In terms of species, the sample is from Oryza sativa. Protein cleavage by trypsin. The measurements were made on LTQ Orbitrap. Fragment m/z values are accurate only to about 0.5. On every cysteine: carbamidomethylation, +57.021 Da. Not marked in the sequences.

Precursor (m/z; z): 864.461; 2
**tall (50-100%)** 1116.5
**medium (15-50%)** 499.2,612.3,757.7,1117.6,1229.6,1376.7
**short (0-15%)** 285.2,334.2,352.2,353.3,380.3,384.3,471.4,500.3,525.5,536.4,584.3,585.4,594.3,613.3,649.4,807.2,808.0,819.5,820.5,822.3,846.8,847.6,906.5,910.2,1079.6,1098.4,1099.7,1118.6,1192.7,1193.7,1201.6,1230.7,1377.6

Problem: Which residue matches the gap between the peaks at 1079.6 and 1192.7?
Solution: Delta = 113.1; match: leucine or isoleucine (L/I) (residue mass 113.1).

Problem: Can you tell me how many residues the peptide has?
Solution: 16 residues long.

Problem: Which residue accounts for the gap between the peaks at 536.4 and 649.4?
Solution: Subtraction gives 113.0, which matches the residue mass of leucine or isoleucine (L/I) (113.1).

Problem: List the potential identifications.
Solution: DVHFLPISGLLGSNMK (confidence 99%)

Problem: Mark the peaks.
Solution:
b3-H2O+ 334.2
b3+ 352.2
b3+ isotope 353.3
a4+ 471.4
b4+ 499.2
b4+ isotope 500.3
y5+ 536.4
a5+ 584.3
b5-H2O+ 594.3
b5+ 612.3
b5+ isotope 613.3
y6+ 649.4
y14++ 757.7
y15++ 807.2
y8+ 819.5
y8+ isotope 820.5
b7+ 822.3
y9+ 906.5
b10+ 1079.6
y11-NH3+ 1099.7
y11+ 1116.5
y11+ isotope 1117.6
b11+ 1192.7
b11+ isotope 1193.7
y12+ 1229.6
y12+ isotope 1230.7
y13+ 1376.7
y13+ isotope 1377.6

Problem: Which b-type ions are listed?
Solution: b3, b4, b5, b7, b10 and b11.

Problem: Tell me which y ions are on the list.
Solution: y5, y6, y8, y9, y11, y12, y13, y14 and y15.

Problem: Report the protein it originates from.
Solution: Tr-type G domain-containing protein (OsJ_14077, B9FE55), residues 287 to 302; number of other genes with the same peptide: 2.